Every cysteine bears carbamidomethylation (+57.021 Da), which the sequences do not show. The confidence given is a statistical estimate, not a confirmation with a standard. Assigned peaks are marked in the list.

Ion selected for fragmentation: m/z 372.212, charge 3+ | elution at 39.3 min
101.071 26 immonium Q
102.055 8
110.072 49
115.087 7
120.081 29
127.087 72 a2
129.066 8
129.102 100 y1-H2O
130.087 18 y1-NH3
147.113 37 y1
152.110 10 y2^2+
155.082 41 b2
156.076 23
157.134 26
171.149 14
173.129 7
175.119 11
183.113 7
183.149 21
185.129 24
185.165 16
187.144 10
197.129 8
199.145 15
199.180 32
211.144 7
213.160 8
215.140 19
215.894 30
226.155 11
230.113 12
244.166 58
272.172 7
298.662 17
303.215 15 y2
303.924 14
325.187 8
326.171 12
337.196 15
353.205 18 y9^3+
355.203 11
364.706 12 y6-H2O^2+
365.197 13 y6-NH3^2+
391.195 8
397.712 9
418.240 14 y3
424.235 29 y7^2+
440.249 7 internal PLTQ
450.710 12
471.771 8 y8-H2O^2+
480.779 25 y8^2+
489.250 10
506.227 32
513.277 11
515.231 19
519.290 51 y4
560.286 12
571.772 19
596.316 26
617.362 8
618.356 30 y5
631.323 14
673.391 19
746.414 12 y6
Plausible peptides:
1. GPLTQVTDRK (very strong)
Chemical formula: C47H83N15O16 | Theoretical neutral mass: 1113.6142 Da | Intensity explained: 42% | Bonds covered: 9 of 9 | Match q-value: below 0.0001 | Protein match: Bifunctional polynucleotide phosphatase/kinase (Pnkp, Q9JLV6) | Measured neutral mass: 1113.614 Da | Order not fixed by the main ion series: none

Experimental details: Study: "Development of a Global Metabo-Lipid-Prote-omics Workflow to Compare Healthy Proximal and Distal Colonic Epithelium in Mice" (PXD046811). The sample material stems from Mus musculus. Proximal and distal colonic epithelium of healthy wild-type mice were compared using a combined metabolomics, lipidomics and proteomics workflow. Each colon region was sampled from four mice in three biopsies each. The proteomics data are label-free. The sample: genotype: wild type; health: healthy. Proteolytic enzyme: trypsin. Tandem mass spectra were obtained on Q Exactive HF-X by means of HCD fragmentation.